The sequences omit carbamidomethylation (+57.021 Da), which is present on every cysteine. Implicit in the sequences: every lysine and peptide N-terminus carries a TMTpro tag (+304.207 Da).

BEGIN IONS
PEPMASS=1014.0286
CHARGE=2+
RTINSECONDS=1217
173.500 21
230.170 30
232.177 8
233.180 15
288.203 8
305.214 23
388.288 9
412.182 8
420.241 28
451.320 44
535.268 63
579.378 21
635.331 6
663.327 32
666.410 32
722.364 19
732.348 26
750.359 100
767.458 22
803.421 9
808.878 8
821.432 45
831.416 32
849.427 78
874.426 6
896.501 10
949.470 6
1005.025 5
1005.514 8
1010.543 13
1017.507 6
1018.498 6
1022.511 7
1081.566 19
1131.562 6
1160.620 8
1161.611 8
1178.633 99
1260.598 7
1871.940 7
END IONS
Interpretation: DDQSVPANETSQK
ID confidence: 0.99
Could also be: nothing close
Molecular formula: C72[13C]14H141N19[15N]4O32
Precursor error: -1.9 ppm
Bonds covered: 11 of 12
Protein match: Small ribosomal subunit protein mS31 (Mrps31, B0BN56)
Taxon: Rattus norvegicus
Annotated peaks:
m/z 305.214: intact tag
m/z 412.182: internal PANE
m/z 420.241: b1+
m/z 451.320: y1+
m/z 535.268: b2+
m/z 579.378: y2+
m/z 635.331: a3+
m/z 663.327: b3+
m/z 666.410: y3+
m/z 722.364: a4+
m/z 732.348: b4-H2O+
m/z 750.359: b4+
m/z 767.458: y4+
m/z 821.432: a5+
m/z 831.416: b5-H2O+
m/z 849.427: b5+
m/z 896.501: y5+
m/z 1005.025: p-H2O++
m/z 1005.514: p-NH3++
m/z 1010.543: y6+
m/z 1131.562: b8+
m/z 1160.620: y8-H2O+
m/z 1161.611: y8-NH3+
m/z 1178.633: y8+
m/z 1260.598: b9+

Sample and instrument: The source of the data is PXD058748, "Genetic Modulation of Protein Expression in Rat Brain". The sample analysed here came from Rattus norvegicus. Digest: trypsin. Setup: Orbitrap Fusion, HCD.